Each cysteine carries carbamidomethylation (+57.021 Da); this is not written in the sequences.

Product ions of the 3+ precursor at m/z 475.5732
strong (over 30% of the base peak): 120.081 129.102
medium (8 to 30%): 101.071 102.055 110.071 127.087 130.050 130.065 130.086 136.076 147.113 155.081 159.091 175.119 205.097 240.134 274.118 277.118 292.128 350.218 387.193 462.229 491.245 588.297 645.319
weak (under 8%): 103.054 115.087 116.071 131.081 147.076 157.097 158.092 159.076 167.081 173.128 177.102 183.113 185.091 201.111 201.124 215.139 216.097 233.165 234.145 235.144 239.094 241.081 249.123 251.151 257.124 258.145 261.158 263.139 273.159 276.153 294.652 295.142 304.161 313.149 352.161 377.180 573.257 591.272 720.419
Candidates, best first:
1) FGSLFEVGPSQEK [confident]
Formula: C65H97N15O21
Error: -0.4 ppm
Matched intensity: 45%
Backbone bonds with an ion: 7 of 12
Ion assignments: y1 +K (147.113) | y2 +E (276.153) | y4 +SQ (491.245) | y5 +P (588.297) | y5^2 (294.652) | y6 +G (645.319) | b2 +FG (205.097) | b3 +S (292.128) | y1-H2O (129.102) | y1-NH3 (130.086) | y2-H2O (258.145) | b3-H2O (274.118) | a2 (177.102) | PSQ-H2O internal (295.142) | PSQ internal (313.149) | Imm-Q (101.071) | Imm-E (102.055) | Imm-F (120.081)
Likely also present: LVHLWALESAER (3+, m/z 475.26): y1 (175.119) | y2 (304.161) | b3 (350.218) | y4 (462.229) | y5 (591.272) | b6 (720.419)

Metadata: Enzymatic digestion was performed using trypsin. Ion dissociation was performed by HCD.